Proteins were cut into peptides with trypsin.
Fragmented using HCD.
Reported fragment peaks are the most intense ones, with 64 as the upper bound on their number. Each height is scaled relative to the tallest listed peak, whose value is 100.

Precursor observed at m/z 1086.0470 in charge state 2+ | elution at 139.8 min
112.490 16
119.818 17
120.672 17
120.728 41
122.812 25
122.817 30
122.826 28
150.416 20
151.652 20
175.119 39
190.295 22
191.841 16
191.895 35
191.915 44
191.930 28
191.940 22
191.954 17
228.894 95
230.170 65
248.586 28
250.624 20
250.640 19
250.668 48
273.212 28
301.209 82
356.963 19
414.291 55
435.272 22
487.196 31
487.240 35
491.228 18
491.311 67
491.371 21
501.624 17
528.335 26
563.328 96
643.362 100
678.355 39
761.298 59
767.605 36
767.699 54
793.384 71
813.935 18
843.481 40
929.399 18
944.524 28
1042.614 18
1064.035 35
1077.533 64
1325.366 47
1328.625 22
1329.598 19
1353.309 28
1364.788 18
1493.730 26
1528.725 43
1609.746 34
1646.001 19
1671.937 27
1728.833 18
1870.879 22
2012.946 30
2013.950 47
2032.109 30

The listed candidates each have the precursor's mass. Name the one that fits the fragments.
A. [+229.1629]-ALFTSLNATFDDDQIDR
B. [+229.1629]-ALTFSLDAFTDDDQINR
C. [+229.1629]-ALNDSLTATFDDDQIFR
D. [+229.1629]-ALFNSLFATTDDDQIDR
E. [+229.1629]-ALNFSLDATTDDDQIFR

[+229.1629]-ALNDSLTATFDDDQIFR, choice C.

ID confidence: 99%
Matched peaks:
y(1)+ 175.119
cleaved tag 230.170
a(1)+ 273.212
b(1)+ 301.209
b(2)+ 414.291
y(3)+ 435.272
b(3)+ 528.335
y(4)+ 563.328
b(4)+ 643.362
y(5)+ 678.355
y(6)+ 793.384
b(6)+ 843.481
b(7)+ 944.524
precursor-NH3++ 1077.533
y(11)+ 1328.625
b(12)+ 1493.730
y(13)+ 1528.725
y(16)+ 1870.879